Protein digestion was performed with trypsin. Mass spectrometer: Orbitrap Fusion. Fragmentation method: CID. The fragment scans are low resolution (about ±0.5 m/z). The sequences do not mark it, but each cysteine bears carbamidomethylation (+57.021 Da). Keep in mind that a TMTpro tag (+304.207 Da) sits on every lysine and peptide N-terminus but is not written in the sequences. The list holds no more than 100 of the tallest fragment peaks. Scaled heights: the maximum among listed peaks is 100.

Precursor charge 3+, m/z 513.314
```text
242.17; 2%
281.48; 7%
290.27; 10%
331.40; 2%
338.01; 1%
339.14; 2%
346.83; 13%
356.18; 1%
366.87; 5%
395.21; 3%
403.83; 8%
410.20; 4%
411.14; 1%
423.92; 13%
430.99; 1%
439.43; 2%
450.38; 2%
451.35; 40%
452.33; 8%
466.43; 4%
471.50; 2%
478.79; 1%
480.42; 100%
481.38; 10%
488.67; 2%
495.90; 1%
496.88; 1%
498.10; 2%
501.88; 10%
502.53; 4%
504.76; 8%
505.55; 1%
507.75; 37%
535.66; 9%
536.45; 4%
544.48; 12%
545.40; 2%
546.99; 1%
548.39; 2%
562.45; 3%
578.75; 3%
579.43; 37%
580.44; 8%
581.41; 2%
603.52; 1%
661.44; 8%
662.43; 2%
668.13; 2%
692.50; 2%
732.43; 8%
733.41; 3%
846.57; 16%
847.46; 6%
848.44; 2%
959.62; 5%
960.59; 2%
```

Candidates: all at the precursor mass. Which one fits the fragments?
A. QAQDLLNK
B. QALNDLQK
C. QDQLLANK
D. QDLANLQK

Final answer: D, QDLANLQK. Matched b and y ions per candidate: 2 for A, 9 for B, 3 for C and 13 for D.

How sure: secure
What each peak is: 451.35 is y1, 579.43 is y2, 290.27 is y2++, 346.83 is y3++, 403.83 is y4++, 439.43 is y5++, 661.44 is b3, 732.43 is b4, 366.87 is b4++, 846.57 is b5, 423.92 is b5++, 959.62 is b6, 480.42 is b6++, 562.45 is y2-NH3, 544.48 is b7++ or y7-H2O++, 507.75 is precursor-H2O+++, 452.33 is y1 isotope, 580.44 is y2 isotope, 662.43 is b3 isotope, 733.41 is b4 isotope, 847.46 is b5 isotope, 960.59 is b6 isotope